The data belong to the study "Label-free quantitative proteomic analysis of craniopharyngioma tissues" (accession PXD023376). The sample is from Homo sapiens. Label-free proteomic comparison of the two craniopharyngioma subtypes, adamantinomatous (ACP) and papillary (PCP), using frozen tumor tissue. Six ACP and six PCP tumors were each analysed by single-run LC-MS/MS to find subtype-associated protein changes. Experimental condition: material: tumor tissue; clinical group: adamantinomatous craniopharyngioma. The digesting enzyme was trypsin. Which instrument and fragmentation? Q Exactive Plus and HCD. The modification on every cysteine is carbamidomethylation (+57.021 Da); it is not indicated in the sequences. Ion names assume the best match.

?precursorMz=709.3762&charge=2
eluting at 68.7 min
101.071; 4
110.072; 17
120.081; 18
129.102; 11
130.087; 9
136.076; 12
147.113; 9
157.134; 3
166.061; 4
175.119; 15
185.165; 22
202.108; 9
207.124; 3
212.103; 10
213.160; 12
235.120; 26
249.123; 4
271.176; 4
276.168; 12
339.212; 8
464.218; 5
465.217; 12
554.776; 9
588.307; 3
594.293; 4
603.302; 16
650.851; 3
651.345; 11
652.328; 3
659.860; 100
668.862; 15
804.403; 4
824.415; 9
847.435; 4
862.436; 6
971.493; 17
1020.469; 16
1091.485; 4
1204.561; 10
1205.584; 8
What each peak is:
| m/z | ion |
|---|---|
| 147.113 | y1 +K |
| 652.328 | y6 |
| 824.415 | y8 +TA |
| 971.493 | y9 +F |
| 554.776 | y10(2+) +H |
| 603.302 | y11(2+) +P |
| 213.160 | b2 +VI |
| 129.102 | y1-H2O |
| 130.087 | y1-NH3 |
| 594.293 | y11-H2O(2+) |
| 185.165 | a2 |
| 110.072 | imm H |
| 120.081 | imm F |
Matches:
1. VIPHFTATADAFK (99%)
Formula: C67H100N16O18
Share of listed intensity explained: 33%
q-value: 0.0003